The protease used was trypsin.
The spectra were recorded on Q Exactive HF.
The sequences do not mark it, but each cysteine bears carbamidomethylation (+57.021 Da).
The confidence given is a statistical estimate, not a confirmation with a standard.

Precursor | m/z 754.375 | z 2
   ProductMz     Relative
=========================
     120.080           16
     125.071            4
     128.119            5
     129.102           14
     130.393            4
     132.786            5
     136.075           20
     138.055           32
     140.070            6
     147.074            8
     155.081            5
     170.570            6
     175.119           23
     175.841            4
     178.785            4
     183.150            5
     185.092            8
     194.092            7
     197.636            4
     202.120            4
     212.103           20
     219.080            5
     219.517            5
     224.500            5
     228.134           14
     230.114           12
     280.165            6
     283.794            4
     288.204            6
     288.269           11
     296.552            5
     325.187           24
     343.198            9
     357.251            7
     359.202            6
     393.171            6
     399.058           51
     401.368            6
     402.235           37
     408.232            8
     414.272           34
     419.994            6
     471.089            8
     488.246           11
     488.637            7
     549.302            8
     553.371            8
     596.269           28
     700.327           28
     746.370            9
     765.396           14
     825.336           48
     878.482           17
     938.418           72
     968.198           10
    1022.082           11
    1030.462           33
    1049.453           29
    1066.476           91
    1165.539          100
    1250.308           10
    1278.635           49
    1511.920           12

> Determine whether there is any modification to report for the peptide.
None to report.

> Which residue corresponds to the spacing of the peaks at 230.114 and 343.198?
The step is 113.084; leucine or isoleucine (L/I) has residue mass 113.084 and matches it.

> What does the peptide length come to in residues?
Length: 12 residues.

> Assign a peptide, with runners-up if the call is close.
{"QTLVQLNDEYER": "99%"}

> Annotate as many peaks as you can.
* 1165.539 = y9
* 1066.476 = y8
* 938.418 = y7
* 1278.635 = y10
* 825.336 = y6
* 1049.453 = y8-NH3
* 596.269 = y4
* 325.187 = b3-H2O
* 175.119 = y1
* 212.103 = b2-H2O
* 136.075 = Imm-Y
* 228.134 = internal VQ
* 230.114 = b2
* 343.198 = b3
* 202.120 = a2

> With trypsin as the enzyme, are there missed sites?
Zero missed sites.

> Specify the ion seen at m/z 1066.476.
Peak m/z 1066.476 -> y8: the last 8 residues (QLNDEYER), charge 1+.

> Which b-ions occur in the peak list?
b2 and b3.